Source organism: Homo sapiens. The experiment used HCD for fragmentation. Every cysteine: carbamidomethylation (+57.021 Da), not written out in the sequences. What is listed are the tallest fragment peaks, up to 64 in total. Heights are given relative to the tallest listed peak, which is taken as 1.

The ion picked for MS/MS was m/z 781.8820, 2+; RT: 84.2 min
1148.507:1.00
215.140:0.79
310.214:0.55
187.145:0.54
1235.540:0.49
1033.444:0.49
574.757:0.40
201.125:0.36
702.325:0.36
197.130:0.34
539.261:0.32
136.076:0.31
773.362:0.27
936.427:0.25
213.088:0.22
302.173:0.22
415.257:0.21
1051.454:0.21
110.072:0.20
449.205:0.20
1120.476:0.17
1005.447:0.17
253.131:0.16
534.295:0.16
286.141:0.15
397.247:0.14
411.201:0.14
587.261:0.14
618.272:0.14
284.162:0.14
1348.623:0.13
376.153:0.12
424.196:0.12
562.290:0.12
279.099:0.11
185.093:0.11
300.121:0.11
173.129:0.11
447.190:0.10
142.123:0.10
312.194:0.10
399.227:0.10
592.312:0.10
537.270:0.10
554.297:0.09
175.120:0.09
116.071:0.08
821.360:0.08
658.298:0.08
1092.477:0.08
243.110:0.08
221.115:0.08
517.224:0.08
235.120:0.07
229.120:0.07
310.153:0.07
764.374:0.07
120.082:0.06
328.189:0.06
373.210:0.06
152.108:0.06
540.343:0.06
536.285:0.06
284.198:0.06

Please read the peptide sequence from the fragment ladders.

Precursor m/z = 781.8820, charge = 2+, neutral mass = 1561.749 Da.

In the y series, reading runs from the C-terminus and begins at water plus a proton (19.018):
y1 116.071: +97.053 = P
y2 253.131: +137.060 = H
y3 310.153: +57.022 = G
y4 411.201: +101.048 = T
y? 539.261: +128.060 = a gap, perhaps Q, or A + G
y? 702.325: +163.064 = Y
y? 773.362: +71.037 = A
y? 936.427: +163.065 = Y
y? 1051.454: +115.027 = D
y? 1148.507: +97.053 = P
y? 1235.540: +87.033 = S
y? 1348.623: +113.083 = L/I
From: last y ion; to: whole peptide (MH+); difference: 214.13 = a gap, perhaps L/I + T

b ladder as read from the N-terminus, with a proton (1.007) as the base:
b2 215.140: +214.133 = a gap, perhaps L/I + T
b4 415.257: +200.117 = a gap, perhaps L/I + S, or T + V

Together the steps give [gap 214.133]LSPDYAY[gap 128.060]TGHP, with each open stretch written as its mass. L stands for leucine or isoleucine, which have the same mass.

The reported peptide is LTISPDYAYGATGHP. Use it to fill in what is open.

214.133 Da is LT, whose residues add up to 214.132.
128.060 Da is GA, whose residues add up to 128.059.
Peptide mass: 1561.741 Da (calculated).

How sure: 0.99
Marked peaks: y11 at 1148.507, b2 at 215.140, b3-H2O at 310.214, a2 at 187.145, y12 at 1235.540, y10-H2O at 1033.444, y11^2 at 574.757, internal IS at 201.125, y7 at 702.325, b2-H2O at 197.130, y6 at 539.261, Imm-Y at 136.076, y8 at 773.362, y9 at 936.427, internal PD at 213.088, internal TIS at 302.173, b4 at 415.257, y10 at 1051.454, Imm-H at 110.072, y2 at 253.131, b4-H2O at 397.247, y4 at 411.201, y12^2 at 618.272, internal TIS-H2O at 284.162, y13 at 1348.623, internal PDY at 376.153, internal DY at 279.099, internal SP at 185.093, internal SPD at 300.121, internal IS-CO at 173.129, internal PDYA at 447.190, internal TISP at 399.227, y1 at 116.071, y10-H2O^2 at 517.224, y2-H2O at 235.120, y3 at 310.153